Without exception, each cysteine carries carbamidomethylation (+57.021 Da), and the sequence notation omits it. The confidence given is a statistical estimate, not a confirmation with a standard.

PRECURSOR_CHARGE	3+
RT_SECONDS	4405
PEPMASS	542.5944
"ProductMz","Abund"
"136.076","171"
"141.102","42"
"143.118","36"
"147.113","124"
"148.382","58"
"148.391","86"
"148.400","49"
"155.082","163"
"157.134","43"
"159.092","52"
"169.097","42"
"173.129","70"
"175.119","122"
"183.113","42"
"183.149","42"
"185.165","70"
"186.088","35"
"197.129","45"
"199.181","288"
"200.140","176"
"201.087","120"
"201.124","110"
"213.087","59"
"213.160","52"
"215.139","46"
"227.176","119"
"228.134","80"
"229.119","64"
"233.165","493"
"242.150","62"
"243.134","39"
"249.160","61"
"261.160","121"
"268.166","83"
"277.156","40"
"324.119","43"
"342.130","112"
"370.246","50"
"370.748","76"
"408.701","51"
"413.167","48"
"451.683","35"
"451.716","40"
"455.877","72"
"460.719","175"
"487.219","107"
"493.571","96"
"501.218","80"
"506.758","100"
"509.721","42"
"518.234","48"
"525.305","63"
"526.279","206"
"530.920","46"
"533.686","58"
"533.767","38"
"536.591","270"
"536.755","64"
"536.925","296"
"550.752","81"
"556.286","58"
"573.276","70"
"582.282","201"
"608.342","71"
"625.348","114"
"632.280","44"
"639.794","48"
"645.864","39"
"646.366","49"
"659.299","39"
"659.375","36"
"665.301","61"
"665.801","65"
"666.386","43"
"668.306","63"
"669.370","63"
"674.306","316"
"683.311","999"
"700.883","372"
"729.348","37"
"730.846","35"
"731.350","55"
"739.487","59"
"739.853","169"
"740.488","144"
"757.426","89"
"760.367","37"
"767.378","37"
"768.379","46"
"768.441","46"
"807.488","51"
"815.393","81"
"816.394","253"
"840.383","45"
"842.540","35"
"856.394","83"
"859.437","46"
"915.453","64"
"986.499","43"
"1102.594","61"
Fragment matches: 175.12 -> y1 +R, 526.28 -> y4 +GFF, 625.35 -> y5 +V, 518.23 -> y9^2+, 582.28 -> y10^2+ +K, 639.79 -> y11^2+ +D, 683.31 -> y12^2+ +S, 455.88 -> y12^3+, 739.85 -> y13^2+ +I, 493.57 -> y13^3+, 261.16 -> b2 +FI, 451.68 -> b8^2+, 501.22 -> b9^2+ +V, 550.75 -> b10^2+ +V, 509.72 -> y9-17^2+, 573.28 -> y10-18^2+, 674.31 -> y12-18^2+, 730.85 -> y13-18^2+, 233.17 -> a2, 536.59 -> p-18^3+, 536.93 -> p-18^3+ M+1, 731.35 -> y13-18^2+ M+1
Candidates: {"FISDKDASVVGFFR, carrying a calcium ion in place of two protons (+37.947 Da) at an undetermined site": 0.90}

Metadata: organism=Cricetulus griseus. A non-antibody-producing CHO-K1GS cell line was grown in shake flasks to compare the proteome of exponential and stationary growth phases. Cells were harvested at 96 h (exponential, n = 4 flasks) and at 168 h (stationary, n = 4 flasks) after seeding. Sample conditions: strain: CHO-K1GS (non-antibody producing); material: cell pellet; medium: CD FortiCHO with 4 mM L-glutamine; treatment: cycloheximide before harvest; dose: 100 µg/ml for 5 min; time: 96 h (exponential phase). Cleaved with trypsin. The spectra come from Orbitrap Eclipse, and fragmentation was by HCD.